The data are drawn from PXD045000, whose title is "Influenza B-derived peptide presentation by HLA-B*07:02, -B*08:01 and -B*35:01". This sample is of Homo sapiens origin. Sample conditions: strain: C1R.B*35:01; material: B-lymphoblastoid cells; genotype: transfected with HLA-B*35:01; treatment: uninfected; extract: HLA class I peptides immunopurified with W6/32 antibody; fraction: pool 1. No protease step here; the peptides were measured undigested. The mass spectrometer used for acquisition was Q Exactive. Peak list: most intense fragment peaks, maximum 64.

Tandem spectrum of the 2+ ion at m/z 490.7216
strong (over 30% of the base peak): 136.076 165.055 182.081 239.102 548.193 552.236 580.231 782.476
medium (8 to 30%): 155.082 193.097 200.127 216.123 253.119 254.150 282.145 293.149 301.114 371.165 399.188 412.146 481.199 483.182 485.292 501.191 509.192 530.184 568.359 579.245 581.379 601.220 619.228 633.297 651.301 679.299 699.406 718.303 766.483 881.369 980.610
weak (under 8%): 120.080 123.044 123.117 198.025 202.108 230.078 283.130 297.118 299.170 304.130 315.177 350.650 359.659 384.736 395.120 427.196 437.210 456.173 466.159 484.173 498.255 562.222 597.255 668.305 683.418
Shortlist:
1. EANDALNAY (0.90)
Modified residues: none | Formula: C41H61N11O17 | Precursor error: +4.0 ppm | Share of listed intensity explained: 28% | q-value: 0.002 | Observed mass: 979.429 Da
What each peak is: Imm-Y 136.076 | y1 182.081 | y2 253.119 | b3-H2O 297.118 | int. ALN 299.170 | int. AND 301.114 | b4-H2O 412.146 | b5-H2O 483.182 | b5-NH3 484.173 | b5 501.191 | b6-NH3 597.255